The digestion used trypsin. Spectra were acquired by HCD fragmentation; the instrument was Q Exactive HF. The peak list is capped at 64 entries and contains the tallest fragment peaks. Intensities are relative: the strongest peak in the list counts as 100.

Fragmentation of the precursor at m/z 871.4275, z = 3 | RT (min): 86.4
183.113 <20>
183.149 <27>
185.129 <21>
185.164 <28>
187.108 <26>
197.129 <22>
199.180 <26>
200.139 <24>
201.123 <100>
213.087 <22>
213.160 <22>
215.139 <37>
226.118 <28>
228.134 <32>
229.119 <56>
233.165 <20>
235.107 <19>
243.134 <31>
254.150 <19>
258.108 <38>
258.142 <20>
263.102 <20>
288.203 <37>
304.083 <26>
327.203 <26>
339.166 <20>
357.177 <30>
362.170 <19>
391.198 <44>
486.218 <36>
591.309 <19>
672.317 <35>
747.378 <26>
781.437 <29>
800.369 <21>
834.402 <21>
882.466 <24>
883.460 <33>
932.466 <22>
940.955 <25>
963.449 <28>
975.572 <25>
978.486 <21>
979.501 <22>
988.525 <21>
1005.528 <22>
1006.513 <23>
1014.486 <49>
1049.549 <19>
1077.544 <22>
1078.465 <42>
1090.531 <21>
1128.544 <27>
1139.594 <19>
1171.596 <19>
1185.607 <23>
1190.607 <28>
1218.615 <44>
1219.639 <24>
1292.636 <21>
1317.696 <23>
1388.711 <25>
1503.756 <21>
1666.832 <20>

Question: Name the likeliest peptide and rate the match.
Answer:
- DLQEVFDVYDAVTEKIEVENEK, probability 0.99

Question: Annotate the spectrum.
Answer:
201.123 → a2
229.119 → b2
258.142 → y2-H2O
339.166 → b3-H2O
357.177 → b3
362.170 → internal VFD
486.218 → b4
883.460 → y15++
940.955 → y16++
988.525 → y8
1014.486 → y17++
1128.544 → y19++
1218.615 → y10
1317.696 → y11
1388.711 → y12
1503.756 → y13
1666.832 → y14

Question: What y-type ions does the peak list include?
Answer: y8, y10, y11, y12, y13, y14, y15, y16, y17 and y19.